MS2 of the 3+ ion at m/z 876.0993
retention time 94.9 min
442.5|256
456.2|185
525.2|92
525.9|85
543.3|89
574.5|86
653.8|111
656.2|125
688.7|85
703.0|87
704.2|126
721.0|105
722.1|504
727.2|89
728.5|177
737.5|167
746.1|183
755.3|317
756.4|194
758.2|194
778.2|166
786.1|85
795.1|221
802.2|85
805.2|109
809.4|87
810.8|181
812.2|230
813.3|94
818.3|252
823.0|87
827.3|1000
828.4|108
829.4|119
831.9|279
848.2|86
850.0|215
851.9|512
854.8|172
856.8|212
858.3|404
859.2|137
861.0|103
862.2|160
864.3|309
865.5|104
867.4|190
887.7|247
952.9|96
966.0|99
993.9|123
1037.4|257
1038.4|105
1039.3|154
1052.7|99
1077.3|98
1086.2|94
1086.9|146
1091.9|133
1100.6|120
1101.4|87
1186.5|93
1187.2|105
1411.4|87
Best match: [TMT6plex]-VVNGGVPWPSPC[Carbamidomethyl]PS[Phospho]PSSRPPSR [good, 85%]; or [TMT6plex]-VVNGGVPWPSPC[Carbamidomethyl]PSPSS[Phospho]RPPSR [speculative, 5%]; or [TMT6plex]-VVNGGVPWPSPC[Carbamidomethyl]PSPS[Phospho]SRPPSR [speculative, 5%]
Modifications: a TMT 6/10/11-plex tag on the N-terminus, carbamidomethylation on C12 and phosphorylation on S14
Elemental formula: C109[13C]4H178N32[15N]O35PS
Precursor mass error: +1.3 ppm
Cleavages seen: 7 of 21
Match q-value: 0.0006
Source protein: Ataxin 2 (Atxn2, E9QM77)
Protein's organism: Mus musculus
Neutral mass: 2625.276 Da
Residues the ladder does not order: V1-G5, P7-W8, P9-S10, P11-C12, P13-S14, P15-R18, P19-R22
Fragment annotation under the best match:
ion	m/z
y8(2+)	442.5
y4	456.2
y10(2+)	574.5
b5	656.2
y12(2+)	703.0
b6-18 or y13-18(2+)	737.5
y14-98(2+) or y13(2+)	746.1
b6	755.3
b6 iso1	756.4
y14(2+)	795.1
y15(2+) or y16-98(2+)	887.7
b18-98(2+)	1037.4
b18(2+)	1086.2

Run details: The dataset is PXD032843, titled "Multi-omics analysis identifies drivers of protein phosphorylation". Organism: Mus musculus. Recorded for this sample: strain: Collaborative Cross strains (mixed in multiplex); material: liver; treatment: fasted 6 hours; extract: Fe-NTA phosphopeptide enrichment; multiplexed samples: male and female mice of 58 Collaborative Cross strains plus pooled reference. Digestion protease: trypsin. Which fragmentation method? CID. MS2 resolution: low (0.5 m/z tolerance).